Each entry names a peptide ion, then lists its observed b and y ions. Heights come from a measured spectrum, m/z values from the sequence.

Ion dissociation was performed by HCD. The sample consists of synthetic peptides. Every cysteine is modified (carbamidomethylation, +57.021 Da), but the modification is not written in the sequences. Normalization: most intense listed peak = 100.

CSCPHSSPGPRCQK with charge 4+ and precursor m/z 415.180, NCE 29
* 147.113 -> 11 = y1
* 248.070 -> 33 = b2
* 321.610 -> 8 = b5(2+)
* 344.682 -> 4 = y5(2+)
* 365.126 -> 5 = b6(2+)
* 373.192 -> 5 = y6(2+)
* 385.189 -> 59 = y10(3+)
* 408.101 -> 2 = b3
* 408.642 -> 6 = b7(2+)
* 417.540 -> 100 = y11(3+)
* 421.719 -> 69 = y7(2+)
* 435.202 -> 2 = y3
* 470.884 -> 23 = y12(3+)
* 499.894 -> 25 = y13(3+)
* 508.751 -> 58 = y9(2+)
* 577.280 -> 55 = y10(2+)
* 625.807 -> 81 = y11(2+)
* 688.356 -> 6 = y5
* 745.377 -> 10 = y6
* 842.430 -> 19 = y7
* 929.462 -> 8 = y8
* 1016.494 -> 18 = y9

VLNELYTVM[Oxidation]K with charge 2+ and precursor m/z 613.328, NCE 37
* 147.113 -> 53 = y1
* 213.160 -> 68 = b2
* 294.148 -> 100 = y2
* 327.203 -> 24 = b3
* 393.217 -> 43 = y3
* 456.245 -> 15 = b4
* 494.264 -> 55 = y4
* 507.252 -> 3 = y8(2+)
* 569.329 -> 3 = b5
* 657.328 -> 58 = y5
* 770.412 -> 24 = y6
* 833.440 -> 3 = b7
* 899.454 -> 11 = y7
* 1013.497 -> 25 = y8

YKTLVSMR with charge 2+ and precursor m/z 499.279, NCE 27
* 175.119 -> 2 = y1
* 292.166 -> 33 = b2
* 393.191 -> 8 = y3
* 417.747 -> 15 = y7(2+)
* 492.260 -> 14 = y4
* 506.297 -> 2 = b4
* 605.344 -> 21 = y5
* 706.392 -> 100 = y6
* 834.487 -> 3 = y7

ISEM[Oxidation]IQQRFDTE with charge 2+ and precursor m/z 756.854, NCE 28
* 148.060 -> 31 = y1
* 201.123 -> 24 = b2
* 249.108 -> 59 = y2
* 330.166 -> 21 = b3
* 477.201 -> 66 = b4
* 501.755 -> 7 = b8(2+)
* 590.285 -> 17 = b5
* 632.803 -> 41 = b10(2+)
* 656.796 -> 10 = y10(2+)
* 667.305 -> 55 = y5
* 683.327 -> 28 = b11(2+)
* 700.312 -> 28 = y11(2+)
* 718.344 -> 10 = b6
* 795.363 -> 66 = y6
* 846.403 -> 10 = b7
* 923.422 -> 100 = y7
* 1002.504 -> 17 = b8
* 1036.506 -> 66 = y8
* 1149.572 -> 10 = b9
* 1183.541 -> 31 = y9
* 1264.599 -> 21 = b10
* 1312.584 -> 17 = y10
* 1399.616 -> 31 = y11

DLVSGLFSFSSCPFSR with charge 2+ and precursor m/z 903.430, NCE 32
* 175.119 -> 14 = y1
* 229.118 -> 99 = b2
* 262.151 -> 8 = y2
* 328.187 -> 29 = b3
* 409.219 -> 7 = y3
* 415.219 -> 6 = b4
* 472.240 -> 15 = b5
* 506.272 -> 50 = y4
* 585.324 -> 16 = b6
* 666.303 -> 20 = y5
* 732.393 -> 4 = b7
* 753.335 -> 27 = y6
* 840.367 -> 60 = y7
* 987.435 -> 48 = y8
* 1074.467 -> 99 = y9
* 1221.536 -> 100 = y10
* 1334.620 -> 15 = y11
* 1391.641 -> 28 = y12
* 1478.673 -> 45 = y13
* 1577.742 -> 3 = y14

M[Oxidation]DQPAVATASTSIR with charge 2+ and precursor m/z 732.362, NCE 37
* 175.119 -> 11 = y1
* 263.070 -> 22 = b2
* 288.203 -> 2 = y2
* 375.235 -> 3 = y3
* 391.128 -> 36 = b3
* 476.283 -> 3 = y4
* 488.181 -> 2 = b4
* 559.218 -> 3 = b5
* 563.315 -> 7 = y5
* 634.352 -> 10 = y6
* 735.400 -> 20 = y7
* 806.437 -> 47 = y8
* 905.505 -> 21 = y9
* 976.542 -> 14 = y10
* 1073.595 -> 100 = y11
* 1201.654 -> 3 = y12
* 1316.680 -> 2 = y13

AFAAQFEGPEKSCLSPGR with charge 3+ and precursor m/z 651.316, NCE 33
* 175.119 -> 13 = y1
* 219.113 -> 95 = b2
* 290.150 -> 57 = b3
* 329.193 -> 33 = y3
* 361.187 -> 10 = b4
* 416.225 -> 27 = y4
* 452.737 -> 11 = y8(2+)
* 489.246 -> 2 = b5
* 529.309 -> 16 = y5
* 565.785 -> 28 = y10(2+)
* 594.296 -> 84 = y11(2+)
* 636.314 -> 2 = b6
* 658.817 -> 40 = y12(2+)
* 689.340 -> 22 = y6
* 732.351 -> 84 = y13(2+)
* 776.372 -> 63 = y7
* 796.380 -> 29 = y14(2+)
* 831.899 -> 58 = y15(2+)
* 867.417 -> 100 = y16(2+)
* 904.467 -> 21 = y8
* 940.952 -> 8 = y17(2+)
* 1033.510 -> 8 = y9
* 1130.562 -> 23 = y10
* 1187.584 -> 45 = y11
* 1316.626 -> 13 = y12
* 1463.695 -> 8 = y13

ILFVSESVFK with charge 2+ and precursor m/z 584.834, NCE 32
* 147.113 -> 4 = y1
* 227.175 -> 60 = b2
* 294.181 -> 14 = y2
* 374.244 -> 11 = b3
* 393.250 -> 4 = y3
* 471.750 -> 2 = y8(2+)
* 480.282 -> 10 = y4
* 609.324 -> 6 = y5
* 696.356 -> 53 = y6
* 795.425 -> 39 = y7
* 942.493 -> 100 = y8
* 1055.577 -> 15 = y9

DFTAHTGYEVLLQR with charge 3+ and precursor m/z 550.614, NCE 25
* 175.119 -> 9 = y1
* 208.634 -> 3 = y3(2+)
* 263.103 -> 19 = b2
* 265.176 -> 16 = y4(2+)
* 303.178 -> 29 = y2
* 314.711 -> 9 = y5(2+)
* 364.150 -> 3 = b3
* 416.262 -> 94 = y3
* 447.193 -> 3 = b8(2+)
* 511.714 -> 17 = b9(2+)
* 529.346 -> 100 = y4
* 561.249 -> 12 = b10(2+)
* 572.246 -> 3 = b5
* 608.328 -> 17 = y10(2+)
* 617.791 -> 2 = b11(2+)
* 628.414 -> 45 = y5
* 643.846 -> 12 = y11(2+)
* 673.294 -> 3 = b6
* 694.370 -> 91 = y12(2+)
* 730.315 -> 7 = b7
* 757.457 -> 14 = y6
* 767.904 -> 2 = y13(2+)
* 893.379 -> 16 = b8
* 920.520 -> 2 = y7
* 977.541 -> 5 = y8
* 1022.421 -> 67 = b9
* 1078.589 -> 6 = y9
* 1121.490 -> 37 = b10
* 1234.574 -> 6 = b11